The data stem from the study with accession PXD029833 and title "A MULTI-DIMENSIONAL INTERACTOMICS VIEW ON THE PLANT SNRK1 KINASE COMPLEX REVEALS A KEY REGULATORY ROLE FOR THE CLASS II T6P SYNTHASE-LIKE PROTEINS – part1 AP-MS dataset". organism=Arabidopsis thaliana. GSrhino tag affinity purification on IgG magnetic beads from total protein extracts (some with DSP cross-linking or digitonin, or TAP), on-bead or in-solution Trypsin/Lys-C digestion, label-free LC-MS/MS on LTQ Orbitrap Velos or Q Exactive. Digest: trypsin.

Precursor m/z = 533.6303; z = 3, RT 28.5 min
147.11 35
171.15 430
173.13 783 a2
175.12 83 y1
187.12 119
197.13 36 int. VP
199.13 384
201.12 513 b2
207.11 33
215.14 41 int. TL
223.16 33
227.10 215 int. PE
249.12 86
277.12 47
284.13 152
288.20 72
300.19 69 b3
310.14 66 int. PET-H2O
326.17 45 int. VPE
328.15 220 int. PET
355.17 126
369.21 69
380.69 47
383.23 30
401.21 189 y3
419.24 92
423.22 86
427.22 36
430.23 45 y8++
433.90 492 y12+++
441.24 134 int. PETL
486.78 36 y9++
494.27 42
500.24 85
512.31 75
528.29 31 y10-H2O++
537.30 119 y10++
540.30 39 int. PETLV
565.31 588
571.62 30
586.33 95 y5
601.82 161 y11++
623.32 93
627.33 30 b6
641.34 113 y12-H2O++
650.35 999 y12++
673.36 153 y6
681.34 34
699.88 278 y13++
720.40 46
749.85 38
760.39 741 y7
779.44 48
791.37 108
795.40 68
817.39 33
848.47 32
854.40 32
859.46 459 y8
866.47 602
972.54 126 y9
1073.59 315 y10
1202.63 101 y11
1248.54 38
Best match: SIVPETLVSSGKPER - 0.99
PTMs: none | Molecular formula: C69H119N19O24 | Mass error: +1.0 ppm | Bond coverage: 11 of 14 | Observed mass: 1597.869 Da | Order not shown by the fragments: S1-I2, G11-K12, P13-E14